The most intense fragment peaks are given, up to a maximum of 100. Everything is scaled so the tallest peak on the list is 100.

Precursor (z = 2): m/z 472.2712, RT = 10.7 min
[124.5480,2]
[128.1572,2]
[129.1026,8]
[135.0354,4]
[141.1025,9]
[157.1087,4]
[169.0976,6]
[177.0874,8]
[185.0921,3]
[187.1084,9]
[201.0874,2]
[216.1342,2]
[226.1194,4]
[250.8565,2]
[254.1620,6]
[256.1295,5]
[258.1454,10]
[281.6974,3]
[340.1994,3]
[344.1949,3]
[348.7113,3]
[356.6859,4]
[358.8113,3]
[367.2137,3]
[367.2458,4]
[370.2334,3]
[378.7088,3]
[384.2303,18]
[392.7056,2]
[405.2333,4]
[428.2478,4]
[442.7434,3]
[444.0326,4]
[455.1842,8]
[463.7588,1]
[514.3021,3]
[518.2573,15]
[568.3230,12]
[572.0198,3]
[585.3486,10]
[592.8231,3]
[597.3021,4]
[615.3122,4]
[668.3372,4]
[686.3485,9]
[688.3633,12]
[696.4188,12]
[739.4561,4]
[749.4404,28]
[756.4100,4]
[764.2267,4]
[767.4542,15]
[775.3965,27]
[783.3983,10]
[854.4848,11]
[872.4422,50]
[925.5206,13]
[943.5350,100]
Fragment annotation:
prec: 943.5350
b7-H2O: 749.4404
b7^2+: 384.2303
b7: 767.4542
b5: 568.3230
b6: 696.4188
b8: 854.4848
y2: 177.0874
b2: 254.1620
b3: 367.2458
a7: 739.4561
b6-NH3^2+: 340.1994
b6^2+: 348.7113
prec-NH3^2+: 463.7588
Leading candidate: RPLSNKASA [0.99]
Mods: none
Elemental formula: C39H70N14O13
Precursor mass error: +3.4 ppm
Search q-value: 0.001
Protein match: Alpha-N-acetylgalactosaminidase (NAGA, P17050)
Location: 329-337
Order not shown by the fragments: R1-P2, S4-N5
Another precursor seems to contribute: APSSSKQPAA (2+), giving b2 169.0976, b3 256.1295, y3 258.1454, y5 514.3021, b7 686.3485, y7 688.3633, y8 775.3965, b8 783.3983

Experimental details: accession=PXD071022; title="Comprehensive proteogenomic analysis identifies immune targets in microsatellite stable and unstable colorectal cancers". The sample was obtained from Homo sapiens. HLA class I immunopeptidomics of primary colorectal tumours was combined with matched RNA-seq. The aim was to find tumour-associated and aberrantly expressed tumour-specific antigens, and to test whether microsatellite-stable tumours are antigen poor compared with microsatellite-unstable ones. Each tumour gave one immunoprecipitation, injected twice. Conditions of this sample: material: primary tumor tissue (large intestine); clinical group: mucinous adenocarcinoma; extract: HLA class I peptides (W6/32 immunoprecipitation). The workflow contained no protease digestion step. Data were collected on Orbitrap Ascend.